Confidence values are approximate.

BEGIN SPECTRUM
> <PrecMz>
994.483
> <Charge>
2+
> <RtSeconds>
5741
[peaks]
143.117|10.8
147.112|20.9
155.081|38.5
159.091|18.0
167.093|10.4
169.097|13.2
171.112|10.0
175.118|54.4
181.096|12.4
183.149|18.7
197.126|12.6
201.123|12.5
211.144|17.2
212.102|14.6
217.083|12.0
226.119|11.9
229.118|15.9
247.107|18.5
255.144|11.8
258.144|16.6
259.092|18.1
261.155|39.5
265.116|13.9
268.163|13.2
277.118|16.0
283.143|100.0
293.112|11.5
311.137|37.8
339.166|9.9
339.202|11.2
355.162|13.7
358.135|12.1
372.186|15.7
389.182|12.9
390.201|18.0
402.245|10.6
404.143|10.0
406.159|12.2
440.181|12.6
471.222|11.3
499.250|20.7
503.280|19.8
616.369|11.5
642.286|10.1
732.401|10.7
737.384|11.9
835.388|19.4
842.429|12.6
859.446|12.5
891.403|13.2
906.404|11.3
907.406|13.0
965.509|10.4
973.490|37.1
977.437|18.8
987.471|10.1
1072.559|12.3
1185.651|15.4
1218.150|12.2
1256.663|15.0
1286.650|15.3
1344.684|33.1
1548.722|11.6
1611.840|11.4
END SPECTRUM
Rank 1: YFEEYALVNQDILENK
ID confidence: 0.99
Modifications: none
Theoretical neutral mass: 1986.9575 Da
Matched intensity: 36%
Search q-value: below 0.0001
Source protein: DNA primase small subunit (PRIM1, P49642)
Residues: 222-237
Organism: Homo sapiens
Precursor neutral mass: 1986.951 Da
Matched peaks:
147.11  y1
261.16  y2
283.14  a2
311.14  b2
358.14  internal NQD
372.19  y3-H2O
390.20  y3
406.16  internal FEE
440.18  b3
503.28  y4
616.37  y5
842.43  y7-NH3
859.45  y7
973.49  y8
1072.56  y9
1185.65  y10
1256.66  y11

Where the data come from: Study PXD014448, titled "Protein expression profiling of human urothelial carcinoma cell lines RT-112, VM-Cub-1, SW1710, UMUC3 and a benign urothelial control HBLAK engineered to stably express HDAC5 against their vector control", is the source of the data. The sample derives from Homo sapiens. Conditions of this sample: strain: UM-UC-3; material: cultured cells; genotype: HDAC5 overexpression (lentiviral); health: urothelial carcinoma; medium: DMEM GlutaMAX with 10% fetal calf serum. Protein cleavage by trypsin. Instrument and fragmentation method: Q Exactive, HCD.